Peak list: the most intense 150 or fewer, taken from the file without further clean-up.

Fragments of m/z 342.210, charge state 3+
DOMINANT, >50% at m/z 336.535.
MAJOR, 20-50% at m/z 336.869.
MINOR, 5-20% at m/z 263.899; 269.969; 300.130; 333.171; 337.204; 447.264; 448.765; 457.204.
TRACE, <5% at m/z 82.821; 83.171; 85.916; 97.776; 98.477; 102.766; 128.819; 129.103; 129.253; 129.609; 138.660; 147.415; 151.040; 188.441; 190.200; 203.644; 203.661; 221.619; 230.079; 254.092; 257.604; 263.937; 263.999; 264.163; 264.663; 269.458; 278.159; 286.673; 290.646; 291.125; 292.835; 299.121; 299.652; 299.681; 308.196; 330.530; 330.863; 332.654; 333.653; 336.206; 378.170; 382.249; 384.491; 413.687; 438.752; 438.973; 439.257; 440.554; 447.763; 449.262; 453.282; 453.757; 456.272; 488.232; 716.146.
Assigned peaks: y3 +LHL = 382.249; y4 +A = 453.282; y8 2+ = 448.765; b5 2+ = 286.673; b8 2+ +ALH = 447.264; b4-NH3 2+ = 221.619; b5-NH3 2+ = 278.159; b8-NH3 2+ = 438.752; prec-H2O 3+ = 336.206; prec-NH3 3+ = 336.535; prec-NH3 3+ M+1 = 336.869; prec-NH3 3+ M+2 = 337.204; b8-NH3 2+ M+1 = 439.257; b8 2+ M+1 = 447.763; y8 2+ M+1 = 449.262
ID: KSKDIALHL
Match probability: 0.90
Alternatives: none
Modified residues: none; Elemental formula: C46H81N13O13; Calculated monoisotopic mass: 1023.6077 Da; Bond coverage: 4 of 8; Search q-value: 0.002; From protein: Galectin-8 (LGALS8, O00214); Residues: 222-230; Taxon: Homo sapiens

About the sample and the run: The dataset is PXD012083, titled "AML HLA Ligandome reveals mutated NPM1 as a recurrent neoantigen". The sample is from Homo sapiens. The study profiles HLA class I and class II (HLA-DR) ligandomes of primary acute myeloid leukemia tumor samples and two AML cell lines to look for endogenous neoantigens from recurrent shared mutations such as NPM1. Thirteen patient PBMC samples were each measured three times with complementary acquisition methods on an Orbitrap Elite, and the cell lines were measured on a Fusion Lumos. The sample: material: peripheral blood mononuclear cells; clinical group: acute myeloid leukemia; extract: HLA-bound peptides (immunoprecipitation). Data were acquired on peptides that had not been treated with a protease. MS/MS fragmentation: CID.